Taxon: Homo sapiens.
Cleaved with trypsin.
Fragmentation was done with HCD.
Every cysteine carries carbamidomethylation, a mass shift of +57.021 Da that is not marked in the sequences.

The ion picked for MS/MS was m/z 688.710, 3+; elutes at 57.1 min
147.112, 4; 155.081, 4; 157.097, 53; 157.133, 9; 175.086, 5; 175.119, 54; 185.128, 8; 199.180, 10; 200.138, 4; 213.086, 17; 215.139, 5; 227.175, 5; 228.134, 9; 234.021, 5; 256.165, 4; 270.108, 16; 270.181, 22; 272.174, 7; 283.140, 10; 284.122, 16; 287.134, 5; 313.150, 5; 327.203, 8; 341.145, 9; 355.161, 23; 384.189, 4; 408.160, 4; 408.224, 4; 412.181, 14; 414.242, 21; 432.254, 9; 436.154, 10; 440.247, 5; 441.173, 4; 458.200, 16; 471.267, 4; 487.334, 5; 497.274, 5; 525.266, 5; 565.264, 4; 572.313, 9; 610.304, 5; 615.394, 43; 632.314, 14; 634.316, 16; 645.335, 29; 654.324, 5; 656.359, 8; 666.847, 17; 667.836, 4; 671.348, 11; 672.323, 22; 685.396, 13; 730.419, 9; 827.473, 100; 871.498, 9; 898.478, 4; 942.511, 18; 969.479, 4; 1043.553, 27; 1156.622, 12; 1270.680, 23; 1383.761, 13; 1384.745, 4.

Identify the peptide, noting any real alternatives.
[Carbamyl]-LLGPDAAINLTDPDGALAKR - near certain, 99%

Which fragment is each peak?
155.081: int. GP; 157.097: b1; 157.133: int. AI-CO; 175.119: y1; 185.128: int. AI; 200.138: int. AK; 213.086: int. PD; 215.139: int. LT; 228.134: int. IN; 256.165: int. AAI; 270.108: int. GPD; 270.181: b2; 284.122: int. PDA; 327.203: b3; 341.145: int. GPDA; 355.161: int. PDAA; 414.242: y8++; 487.334: y4; 525.266: int. PDGALA; 615.394: y6; 730.419: y7; 827.473: y8; 1043.553: y10; 1156.622: y11; 1270.680: y12; 1383.761: y13